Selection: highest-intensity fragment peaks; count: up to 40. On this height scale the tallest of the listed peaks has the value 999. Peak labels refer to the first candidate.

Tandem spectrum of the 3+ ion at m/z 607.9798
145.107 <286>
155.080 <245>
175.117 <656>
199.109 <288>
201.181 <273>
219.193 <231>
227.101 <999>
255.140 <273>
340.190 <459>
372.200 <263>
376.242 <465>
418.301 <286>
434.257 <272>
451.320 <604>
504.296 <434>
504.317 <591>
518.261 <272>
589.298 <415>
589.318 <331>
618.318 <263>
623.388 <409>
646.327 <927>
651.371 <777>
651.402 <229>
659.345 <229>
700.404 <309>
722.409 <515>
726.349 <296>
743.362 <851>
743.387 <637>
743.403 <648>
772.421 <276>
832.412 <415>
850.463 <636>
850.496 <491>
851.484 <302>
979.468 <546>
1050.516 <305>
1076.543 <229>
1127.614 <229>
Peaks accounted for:
mz,ion
175.12,y1+
659.35,y6+
772.42,y7+
434.26,b1+
979.47,b5+
1050.52,b6+
832.41,b4-H2O+
Best candidate: [+304.2054]-EEWTEAIQAVADR
Posterior probability: 0.90
Molecular formula: C72[13C]7H124N21[15N]O27
Calculated monoisotopic mass: 1820.9211 Da
Bonds covered: 5 of 12
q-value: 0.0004
Protein match: non-specific serine/threonine protein kinase (AKT3, A0ABI7WWH4)
Location: 130-142
Organism: Felis catus
Stretches of unproven order: E2-E5, Q8-D12

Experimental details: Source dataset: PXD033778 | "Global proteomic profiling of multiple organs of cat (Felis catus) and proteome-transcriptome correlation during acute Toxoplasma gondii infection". Organism: Felis catus. Experimental condition: time: 7 days post-infection. The peptides result from digestion with trypsin. The instrument was TripleTOF 5600.